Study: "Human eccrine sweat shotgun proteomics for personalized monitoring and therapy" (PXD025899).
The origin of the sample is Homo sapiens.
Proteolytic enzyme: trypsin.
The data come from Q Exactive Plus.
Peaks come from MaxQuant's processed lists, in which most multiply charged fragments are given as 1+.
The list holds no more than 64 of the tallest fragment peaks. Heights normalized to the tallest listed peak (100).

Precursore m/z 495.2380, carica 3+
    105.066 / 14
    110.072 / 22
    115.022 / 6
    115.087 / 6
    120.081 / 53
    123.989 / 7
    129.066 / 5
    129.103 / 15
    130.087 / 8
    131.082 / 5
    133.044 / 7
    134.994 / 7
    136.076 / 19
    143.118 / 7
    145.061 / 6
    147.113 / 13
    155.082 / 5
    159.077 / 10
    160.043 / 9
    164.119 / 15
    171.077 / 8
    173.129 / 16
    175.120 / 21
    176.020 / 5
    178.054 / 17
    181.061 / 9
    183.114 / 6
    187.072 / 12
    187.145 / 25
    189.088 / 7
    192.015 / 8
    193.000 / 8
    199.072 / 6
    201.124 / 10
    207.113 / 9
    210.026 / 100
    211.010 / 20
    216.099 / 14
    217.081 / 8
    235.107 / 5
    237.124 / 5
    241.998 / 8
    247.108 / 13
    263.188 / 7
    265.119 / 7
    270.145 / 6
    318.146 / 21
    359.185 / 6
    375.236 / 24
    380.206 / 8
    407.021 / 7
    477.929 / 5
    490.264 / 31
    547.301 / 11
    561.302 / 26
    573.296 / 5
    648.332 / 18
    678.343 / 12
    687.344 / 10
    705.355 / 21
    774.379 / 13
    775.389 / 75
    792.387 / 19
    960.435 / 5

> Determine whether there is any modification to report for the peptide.
None.

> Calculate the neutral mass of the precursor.
Taking the proton mass 1.00728 off the m/z and then multiplying by 3 gives 1482.692 Da.

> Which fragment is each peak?
175.120 (y1 +R); 375.236 (y3 +TV); 490.264 (y4 +D); 561.302 (y5 +A); 648.332 (y6 +S); 705.355 (y7 +G); 792.387 (y8 +S); 235.107 (b2 +FS); 237.124 (y4-NH3++); 687.344 (y7-H2O); 774.379 (y8-H2O); 960.435 (y10-H2O); 318.146 (b3-H2O); 207.113 (a2); 216.099 (int(GSA)); 120.081 (imm F)

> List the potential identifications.
FSTVAGESGSADTVR - firm

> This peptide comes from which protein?
Catalase (CAT, P04040), residues 113 to 127; number of other genes with the same peptide: 1.